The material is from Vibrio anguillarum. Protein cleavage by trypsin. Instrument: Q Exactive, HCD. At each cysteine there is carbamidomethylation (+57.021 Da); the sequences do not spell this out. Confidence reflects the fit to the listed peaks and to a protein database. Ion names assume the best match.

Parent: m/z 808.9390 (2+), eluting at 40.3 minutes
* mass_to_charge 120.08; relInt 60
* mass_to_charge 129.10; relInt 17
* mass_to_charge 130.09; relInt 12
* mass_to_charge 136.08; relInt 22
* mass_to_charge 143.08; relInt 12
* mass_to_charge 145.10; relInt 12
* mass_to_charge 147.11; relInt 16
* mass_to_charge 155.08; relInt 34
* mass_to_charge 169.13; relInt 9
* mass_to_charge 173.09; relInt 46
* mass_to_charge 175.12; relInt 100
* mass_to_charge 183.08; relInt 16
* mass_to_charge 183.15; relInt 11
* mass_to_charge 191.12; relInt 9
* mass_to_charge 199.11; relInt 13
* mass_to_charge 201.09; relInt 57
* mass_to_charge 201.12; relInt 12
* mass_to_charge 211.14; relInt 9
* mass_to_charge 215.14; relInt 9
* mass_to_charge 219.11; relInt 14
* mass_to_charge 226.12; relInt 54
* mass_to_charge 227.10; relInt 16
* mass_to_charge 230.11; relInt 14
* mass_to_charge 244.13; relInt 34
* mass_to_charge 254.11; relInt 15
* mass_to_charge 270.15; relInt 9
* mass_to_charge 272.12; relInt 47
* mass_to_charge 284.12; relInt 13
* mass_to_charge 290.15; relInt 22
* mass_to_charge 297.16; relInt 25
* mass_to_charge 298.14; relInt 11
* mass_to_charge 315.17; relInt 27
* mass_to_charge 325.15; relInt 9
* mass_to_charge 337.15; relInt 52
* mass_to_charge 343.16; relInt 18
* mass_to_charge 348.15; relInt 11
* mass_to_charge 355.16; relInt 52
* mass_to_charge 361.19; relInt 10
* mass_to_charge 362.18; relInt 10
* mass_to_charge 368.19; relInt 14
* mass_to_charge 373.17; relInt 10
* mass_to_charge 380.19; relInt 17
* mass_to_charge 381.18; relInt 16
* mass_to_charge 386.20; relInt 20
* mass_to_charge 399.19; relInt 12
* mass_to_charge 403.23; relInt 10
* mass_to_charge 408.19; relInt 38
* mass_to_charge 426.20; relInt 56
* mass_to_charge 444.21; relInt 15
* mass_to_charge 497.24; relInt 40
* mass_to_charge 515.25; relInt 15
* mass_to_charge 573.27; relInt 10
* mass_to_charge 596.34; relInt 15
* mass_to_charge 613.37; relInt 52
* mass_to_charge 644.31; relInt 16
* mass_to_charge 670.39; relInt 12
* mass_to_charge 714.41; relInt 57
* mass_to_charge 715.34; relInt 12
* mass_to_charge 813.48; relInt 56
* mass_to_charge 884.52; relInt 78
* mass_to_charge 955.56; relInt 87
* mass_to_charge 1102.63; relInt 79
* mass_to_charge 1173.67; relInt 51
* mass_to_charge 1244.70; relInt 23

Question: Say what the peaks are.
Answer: 175.12 is y1 +R, 290.15 is y2 +D, 403.23 is y3 +L, 613.37 is y5 +PI, 714.41 is y6 +T, 813.48 is y7 +V, 884.52 is y8 +A, 955.56 is y9 +A, 1102.63 is y10 +F, 1173.67 is y11 +A, 1244.70 is y12 +A, 201.09 is b2 +EA, 272.12 is b3 +A, 373.17 is b4 +T, 444.21 is b5 +A, 515.25 is b6 +A, 386.20 is y3-17, 596.34 is y5-17, 183.08 is b2-18, 254.11 is b3-18, 355.16 is b4-18, 426.20 is b5-18, 497.24 is b6-18, 644.31 is b7-18, 715.34 is b8-18, 173.09 is a2, 244.13 is a3, 143.08 is int AA, 183.15 is int PI-28, 191.12 is int AF-28, 199.11 is int TP, 201.12 is int VT, 211.14 is int PI, 219.11 is int AF, 315.17 is int AATA, 361.19 is int AAFA, 120.08 is imm. F

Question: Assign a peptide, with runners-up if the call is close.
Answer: EAATAAFAAVTPILDR
Chance of being right: 99%

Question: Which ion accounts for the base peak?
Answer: The peak at m/z 175.12 is the ion y1, which here means the last residue (R), charge 1+.

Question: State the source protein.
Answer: Small ribosomal subunit protein bS20 (rpsT, A0A191W1V9), residues 45 to 60.

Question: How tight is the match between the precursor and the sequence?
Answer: Theoretical m/z 808.9358; mass error +4.0 ppm.

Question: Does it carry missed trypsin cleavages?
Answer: The peptide contains none.